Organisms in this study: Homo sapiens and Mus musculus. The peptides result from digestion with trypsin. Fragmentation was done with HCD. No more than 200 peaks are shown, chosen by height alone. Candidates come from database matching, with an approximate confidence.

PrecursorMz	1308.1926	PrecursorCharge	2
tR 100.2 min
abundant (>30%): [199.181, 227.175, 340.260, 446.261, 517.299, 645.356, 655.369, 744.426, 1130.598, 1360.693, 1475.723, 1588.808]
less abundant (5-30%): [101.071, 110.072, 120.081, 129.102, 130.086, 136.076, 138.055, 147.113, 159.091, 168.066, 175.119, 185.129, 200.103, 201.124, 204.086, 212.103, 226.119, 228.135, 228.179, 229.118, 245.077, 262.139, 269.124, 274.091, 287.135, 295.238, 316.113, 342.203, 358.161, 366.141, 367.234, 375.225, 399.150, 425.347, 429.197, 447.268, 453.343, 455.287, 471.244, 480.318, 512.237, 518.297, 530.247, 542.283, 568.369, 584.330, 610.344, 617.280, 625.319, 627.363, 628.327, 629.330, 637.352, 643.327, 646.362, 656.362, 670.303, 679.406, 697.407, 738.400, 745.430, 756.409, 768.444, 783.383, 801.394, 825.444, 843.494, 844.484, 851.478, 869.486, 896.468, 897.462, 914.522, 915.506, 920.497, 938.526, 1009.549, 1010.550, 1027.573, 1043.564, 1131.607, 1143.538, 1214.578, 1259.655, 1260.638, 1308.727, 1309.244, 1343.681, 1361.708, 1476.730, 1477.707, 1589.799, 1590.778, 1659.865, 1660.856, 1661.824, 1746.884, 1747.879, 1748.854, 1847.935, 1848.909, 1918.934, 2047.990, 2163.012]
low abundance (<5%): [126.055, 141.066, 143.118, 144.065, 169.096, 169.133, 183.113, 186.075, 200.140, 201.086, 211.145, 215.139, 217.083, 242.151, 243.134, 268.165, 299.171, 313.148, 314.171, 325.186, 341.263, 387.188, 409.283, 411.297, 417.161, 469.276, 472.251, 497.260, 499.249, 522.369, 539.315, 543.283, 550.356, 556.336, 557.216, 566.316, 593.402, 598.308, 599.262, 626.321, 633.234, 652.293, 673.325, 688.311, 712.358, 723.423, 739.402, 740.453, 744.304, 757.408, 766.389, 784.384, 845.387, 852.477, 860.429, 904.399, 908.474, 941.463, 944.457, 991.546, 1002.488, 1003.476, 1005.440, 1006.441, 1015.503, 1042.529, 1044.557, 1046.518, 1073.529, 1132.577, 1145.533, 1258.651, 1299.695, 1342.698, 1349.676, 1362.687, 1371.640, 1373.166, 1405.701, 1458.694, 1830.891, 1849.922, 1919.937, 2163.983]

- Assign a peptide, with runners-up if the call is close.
  * ILLLDEATSALDTESEAVVQAALDK: 99%

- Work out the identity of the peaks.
  m/z 101.071: imm(Q)
m/z 129.102: y1-H2O
m/z 130.086: y1-NH3
m/z 147.113: y1
m/z 185.129: internal-AL
m/z 199.181: a2
m/z 200.103: internal-QA
m/z 200.140: internal-VQ-CO
m/z 201.086: internal-EA
m/z 201.124: internal-LD-CO
m/z 217.083: internal-DT
m/z 227.175: b2
m/z 228.135: internal-VQ
m/z 228.179: b2 13C
m/z 229.118: internal-LD
m/z 245.077: internal-DE
m/z 262.139: y2
m/z 299.171: internal-VQA
m/z 316.113: internal-DEA
m/z 340.260: b3
m/z 341.263: b3 13C
m/z 342.203: internal-LLD
m/z 358.161: internal-LDE
m/z 375.225: y3
m/z 387.188: internal-SALD
m/z 417.161: internal-DEAT
m/z 425.347: a4
m/z 429.197: internal-LDEA
m/z 446.261: y4
m/z 447.268: y4 13C
m/z 453.343: b4
m/z 455.287: internal-LLLD
m/z 471.244: internal-LLDE
m/z 472.251: internal-LLDE 13C
m/z 517.299: y5
m/z 518.297: y5 13C
m/z 550.356: b5-H2O
m/z 568.369: b5
m/z 628.327: y6-NH3
m/z 629.330: y6-NH3 13C
m/z 645.356: y6
m/z 646.362: y6 13C
m/z 679.406: b6-H2O
m/z 697.407: b6
m/z 740.453: a7
m/z 744.426: y7
m/z 745.430: y7 13C
m/z 768.444: b7
m/z 843.494: y8
m/z 851.478: b8-H2O
m/z 852.477: b8-H2O 13C
m/z 869.486: b8
m/z 914.522: y9
m/z 938.526: b9-H2O
m/z 1009.549: b10-H2O
m/z 1010.550: b10-H2O 13C
m/z 1015.503: y20-H2O^2
m/z 1027.573: b10
m/z 1043.564: y10
m/z 1130.598: y11
m/z 1131.607: y11 13C
m/z 1259.655: y12
m/z 1342.698: y13-H2O
m/z 1343.681: y13-NH3
m/z 1360.693: y13
m/z 1361.708: y13 13C
m/z 1458.694: y14-NH3
m/z 1475.723: y14
m/z 1476.730: y14 13C
m/z 1588.808: y15
m/z 1589.799: y15 13C
m/z 1659.865: y16
m/z 1660.856: y16 13C
m/z 1746.884: y17
m/z 1747.879: y17 13C
m/z 1830.891: y18-NH3
m/z 1847.935: y18
m/z 1918.934: y19
m/z 1919.937: y19 13C
m/z 2047.990: y20
m/z 2163.012: y21

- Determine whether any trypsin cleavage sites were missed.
  No missed sites.

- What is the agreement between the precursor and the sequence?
  The calculated m/z equals 1308.1867; accordingly, the error equals +4.5 ppm.

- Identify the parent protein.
  ATP-dependent translocase ABCB1 (Abcb1a, P21447, Mus musculus), residues 547 to 571 (other genes whose proteins hold it: 1).

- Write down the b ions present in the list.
  b2, b3, b4, b5, b6, b7, b8 and b10.